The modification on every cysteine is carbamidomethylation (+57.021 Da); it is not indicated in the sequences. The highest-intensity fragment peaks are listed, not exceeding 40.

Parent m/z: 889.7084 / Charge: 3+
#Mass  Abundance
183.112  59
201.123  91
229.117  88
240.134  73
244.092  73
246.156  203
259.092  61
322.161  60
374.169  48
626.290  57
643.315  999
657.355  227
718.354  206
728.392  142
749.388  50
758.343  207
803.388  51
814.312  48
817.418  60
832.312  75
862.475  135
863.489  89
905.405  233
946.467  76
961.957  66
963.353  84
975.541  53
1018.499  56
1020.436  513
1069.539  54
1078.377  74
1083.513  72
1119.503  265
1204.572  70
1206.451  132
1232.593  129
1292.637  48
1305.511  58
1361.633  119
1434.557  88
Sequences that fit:
* EVEETDEMDQVELVDFDPNQER with an M+1 precursor [0.90]
Monoisotopic mass: 2665.1337 Da
Intensity explained: 65%
Bonds covered: 12 of 21
Protein match: DnaJ homolog subfamily A member 1 (DNAJA1, P31689)
Residues the ladder does not order: E1-V2, E3-E7, P18-R22
Ion assignments: y5 = 643.315, y5(2+) = 322.161, y6 = 758.343, y7 = 905.405, y8 = 1020.436, y9 = 1119.503, y10 = 1232.593, y11 = 1361.633, b2 = 229.117, b7 = 832.312, b8 = 963.353, b9 = 1078.377, b10 = 1206.451, b11 = 1305.511, b12 = 1434.557, y5-17 = 626.290, b7-18 = 814.312, a2 = 201.123, int DQ = 244.092, int EE = 259.092

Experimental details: Sample species: Homo sapiens. Recorded for this sample: material: cell lysate tryptic digest; method: 1D RP UHPLC-MS/MS, 240 min gradient. The sample was digested using trypsin. Frag. method: HCD.